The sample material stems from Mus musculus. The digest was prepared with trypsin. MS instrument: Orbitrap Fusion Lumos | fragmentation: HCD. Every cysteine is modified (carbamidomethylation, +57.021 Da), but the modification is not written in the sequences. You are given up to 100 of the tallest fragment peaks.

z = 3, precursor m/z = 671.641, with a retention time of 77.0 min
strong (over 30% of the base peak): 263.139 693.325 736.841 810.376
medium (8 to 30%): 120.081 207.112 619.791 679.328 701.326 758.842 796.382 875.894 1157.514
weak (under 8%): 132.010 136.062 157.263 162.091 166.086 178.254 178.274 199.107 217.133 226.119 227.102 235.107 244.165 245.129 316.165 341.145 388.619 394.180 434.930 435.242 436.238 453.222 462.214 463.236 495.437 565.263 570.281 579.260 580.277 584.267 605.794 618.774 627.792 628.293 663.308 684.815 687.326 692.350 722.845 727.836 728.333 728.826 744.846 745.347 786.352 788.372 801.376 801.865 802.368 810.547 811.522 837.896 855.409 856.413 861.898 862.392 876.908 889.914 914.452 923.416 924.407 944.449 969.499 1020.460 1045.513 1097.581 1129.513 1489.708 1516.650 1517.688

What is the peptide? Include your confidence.
FSPENMTGRHPFAFMPF, 0.99

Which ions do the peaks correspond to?
mz,ion
120.08,immonium F
166.09,y1
199.11,internal-PE-CO
207.11,a2
227.10,internal-PE
235.11,b2
245.13,y2-H2O
263.14,y2
316.17,internal-PFA
341.15,internal-PEN
394.18,y3
453.22,internal-HPFA
463.24,internal-PFAF
579.26,b10²⁺
618.77,b11-H2O²⁺
627.79,b11²⁺
628.29,b11²⁺+i
701.33,b12²⁺
727.84,b13-H2O²⁺
728.33,b13-NH3²⁺
736.84,b13²⁺
801.38,b14-H2O²⁺
801.87,b14-NH3²⁺
802.37,b14-NH3²⁺+i
810.38,b14²⁺
856.41,y7
875.89,b15²⁺
889.91,y15²⁺
924.41,b16²⁺
1020.46,b9
1157.51,b10

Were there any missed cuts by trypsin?
Yes, 1; the enzyme did not cut after R9.

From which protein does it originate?
Cytochrome P450 4B1 (Cyp4b1, Q64462), residues 430 to 446.